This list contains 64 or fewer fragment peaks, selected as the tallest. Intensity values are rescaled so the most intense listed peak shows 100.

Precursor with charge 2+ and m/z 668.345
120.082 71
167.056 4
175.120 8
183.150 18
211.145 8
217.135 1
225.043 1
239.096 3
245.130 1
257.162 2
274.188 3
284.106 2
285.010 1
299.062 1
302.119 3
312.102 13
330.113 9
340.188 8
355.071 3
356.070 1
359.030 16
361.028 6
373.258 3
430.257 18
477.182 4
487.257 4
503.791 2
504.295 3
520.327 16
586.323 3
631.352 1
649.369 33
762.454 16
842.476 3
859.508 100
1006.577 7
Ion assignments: 859.51 y(7), 120.08 imm F, 649.37 y(5), 183.15 internal PI-CO, 430.26 y(7)²⁺, 762.45 y(6), 520.33 y(4), 312.10 b(3)-H2O, 330.11 b(3), 175.12 y(1), 211.15 internal PI, 340.19 internal PIE, 1006.58 y(8), 487.26 internal FPIE, 477.18 b(4), 302.12 a(3), 274.19 y(2), 373.26 y(3), 586.32 internal PIEFV, 842.48 y(7)-NH3, 504.30 y(8)²⁺ isotope, 503.79 y(8)²⁺, 257.16 y(2)-NH3, 217.14 internal FP-CO, 245.13 internal FP
Assignment: C(pyrocam)SVFPIEFVVR
Match probability: 70%
Neutral mass: 1334.675 Da

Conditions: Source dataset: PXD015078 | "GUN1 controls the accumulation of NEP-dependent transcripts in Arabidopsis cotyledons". Species: Arabidopsis thaliana. Digest: trypsin. MS instrument: Q Exactive.